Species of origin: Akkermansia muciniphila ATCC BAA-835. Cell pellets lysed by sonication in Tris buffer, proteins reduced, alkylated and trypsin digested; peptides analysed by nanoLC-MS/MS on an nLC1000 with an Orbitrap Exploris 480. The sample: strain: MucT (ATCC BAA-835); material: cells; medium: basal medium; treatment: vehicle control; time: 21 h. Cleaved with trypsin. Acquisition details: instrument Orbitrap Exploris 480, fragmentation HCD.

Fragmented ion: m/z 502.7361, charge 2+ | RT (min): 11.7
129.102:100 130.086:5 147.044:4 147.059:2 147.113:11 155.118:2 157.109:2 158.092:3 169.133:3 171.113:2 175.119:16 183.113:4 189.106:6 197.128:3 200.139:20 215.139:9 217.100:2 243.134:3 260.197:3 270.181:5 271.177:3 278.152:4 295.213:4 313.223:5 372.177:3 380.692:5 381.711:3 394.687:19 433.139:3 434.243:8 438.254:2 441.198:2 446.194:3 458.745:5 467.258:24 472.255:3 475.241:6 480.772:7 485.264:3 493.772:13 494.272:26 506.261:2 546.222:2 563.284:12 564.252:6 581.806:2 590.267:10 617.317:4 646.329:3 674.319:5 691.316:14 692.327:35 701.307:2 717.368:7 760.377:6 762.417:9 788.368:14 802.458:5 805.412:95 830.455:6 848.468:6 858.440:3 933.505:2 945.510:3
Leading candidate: LCPTDYHR
P(correct): 0.99
Close rivals: -
Modifications: none; Mass error: +3.1 ppm; Matched intensity: 16%; Cleavages seen: 6 of 7; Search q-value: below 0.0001; Taxon: Akkermansia muciniphila; Precursor neutral mass: 1003.458 Da; Stretches of unproven order: Y6-H7
Identified fragments:
157.109	y1-H2O
158.092	y1-NH3
175.119	y1
189.106	a2
217.100	b2
394.687	y6++
446.194	y7++
475.241	y3
590.267	y4
691.316	y5
788.368	y6